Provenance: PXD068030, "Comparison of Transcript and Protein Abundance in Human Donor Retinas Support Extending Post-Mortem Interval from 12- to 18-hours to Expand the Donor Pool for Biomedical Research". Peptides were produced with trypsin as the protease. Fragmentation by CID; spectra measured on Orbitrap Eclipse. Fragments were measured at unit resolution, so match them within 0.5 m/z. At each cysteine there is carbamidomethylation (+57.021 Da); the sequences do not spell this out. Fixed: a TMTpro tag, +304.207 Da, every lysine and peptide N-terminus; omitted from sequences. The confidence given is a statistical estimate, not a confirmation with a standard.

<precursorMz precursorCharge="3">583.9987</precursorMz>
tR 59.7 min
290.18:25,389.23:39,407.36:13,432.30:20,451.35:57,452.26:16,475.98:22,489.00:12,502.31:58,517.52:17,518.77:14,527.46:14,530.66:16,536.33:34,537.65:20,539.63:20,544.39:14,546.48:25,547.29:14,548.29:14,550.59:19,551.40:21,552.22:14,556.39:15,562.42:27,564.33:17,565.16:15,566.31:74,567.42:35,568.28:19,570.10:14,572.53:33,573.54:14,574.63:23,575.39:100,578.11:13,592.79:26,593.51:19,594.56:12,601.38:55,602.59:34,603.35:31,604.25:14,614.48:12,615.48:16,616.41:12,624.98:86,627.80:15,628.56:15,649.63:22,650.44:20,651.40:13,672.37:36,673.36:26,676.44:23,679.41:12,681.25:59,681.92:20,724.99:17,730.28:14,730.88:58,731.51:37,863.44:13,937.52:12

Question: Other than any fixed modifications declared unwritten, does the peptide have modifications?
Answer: Nope.

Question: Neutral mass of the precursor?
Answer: Neutral mass: 1748.974 Da; formula: (m/z − 1.00728) × 3.

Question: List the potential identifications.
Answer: GAIGPYSQAVLVDR
Match confidence: 0.99

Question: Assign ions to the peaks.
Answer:
mz,ion
290.18,y2
389.23,y3
502.31,y4
601.38,y5
672.37,y6
863.44,b6
475.98,b7(2+)
575.39,b9(2+)
624.98,b10(2+)
681.25,b11(2+)
730.88,b12(2+)
566.31,b9-H2O(2+)
578.11,precursor-H2O(3+)